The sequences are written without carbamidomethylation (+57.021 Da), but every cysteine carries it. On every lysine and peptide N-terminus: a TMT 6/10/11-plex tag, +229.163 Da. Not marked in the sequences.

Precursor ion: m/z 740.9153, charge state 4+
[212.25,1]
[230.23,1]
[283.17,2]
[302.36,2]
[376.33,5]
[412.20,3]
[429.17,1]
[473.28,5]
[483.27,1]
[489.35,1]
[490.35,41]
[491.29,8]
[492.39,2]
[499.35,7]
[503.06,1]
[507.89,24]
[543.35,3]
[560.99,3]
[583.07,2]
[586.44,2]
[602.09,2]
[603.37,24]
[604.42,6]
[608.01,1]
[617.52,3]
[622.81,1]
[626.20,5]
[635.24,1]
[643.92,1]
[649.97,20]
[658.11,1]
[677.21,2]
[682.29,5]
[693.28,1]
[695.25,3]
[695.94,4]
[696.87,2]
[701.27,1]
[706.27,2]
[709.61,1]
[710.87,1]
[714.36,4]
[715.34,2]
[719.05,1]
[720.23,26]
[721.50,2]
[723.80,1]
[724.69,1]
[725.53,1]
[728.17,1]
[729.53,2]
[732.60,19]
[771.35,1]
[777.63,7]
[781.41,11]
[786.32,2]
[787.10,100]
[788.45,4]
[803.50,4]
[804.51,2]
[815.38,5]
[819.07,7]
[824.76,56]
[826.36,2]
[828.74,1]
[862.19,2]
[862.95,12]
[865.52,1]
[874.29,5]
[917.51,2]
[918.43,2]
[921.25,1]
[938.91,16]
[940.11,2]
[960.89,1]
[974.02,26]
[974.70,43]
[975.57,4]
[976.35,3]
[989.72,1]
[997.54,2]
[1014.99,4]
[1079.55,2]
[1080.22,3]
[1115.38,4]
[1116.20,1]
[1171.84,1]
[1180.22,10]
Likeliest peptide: ENPTALQHLRPFLEAPNAEINK 99%
Theoretical neutral mass: 2959.6285 Da; Backbone bonds with an ion: 9 of 21; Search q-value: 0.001; From protein: Protein transport protein SEC23 (PAPYR_4049, A0ABQ8UL90); Position in protein: 647-668; Organism: Paratrimastix pyriformis; Precursor neutral mass: 2959.632 Da; Order not shown by the fragments: E1-H8, R10-E14, P16-N17
Peak identities:
ion	m/z
b20^3	824.76
y2	490.35
b15^2	974.02
b17^3	720.23
y7^2	507.89
y3	603.37
b15^3	649.97
y4	732.60
b14^2	938.91
y2+i	491.29
y3+i	604.42
y1	376.33
b18^2	1115.38
y5	803.50
y8^2	543.35
b8^2	560.99
b9^2	617.52
y7-17	997.54
y5+i	804.51

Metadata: Material from Paratrimastix pyriformis was analysed. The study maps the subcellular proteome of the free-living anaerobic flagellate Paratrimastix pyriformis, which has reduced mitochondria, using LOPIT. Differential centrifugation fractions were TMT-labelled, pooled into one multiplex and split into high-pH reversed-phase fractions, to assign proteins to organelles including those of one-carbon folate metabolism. Experimental condition: material: cells; tmt channels: differential centrifugation subcellular fractions (LOPIT). Proteolysis was carried out with trypsin. The instrument was Orbitrap Fusion, and the fragmentation method was CID. The fragment scans are low resolution (about ±0.5 m/z).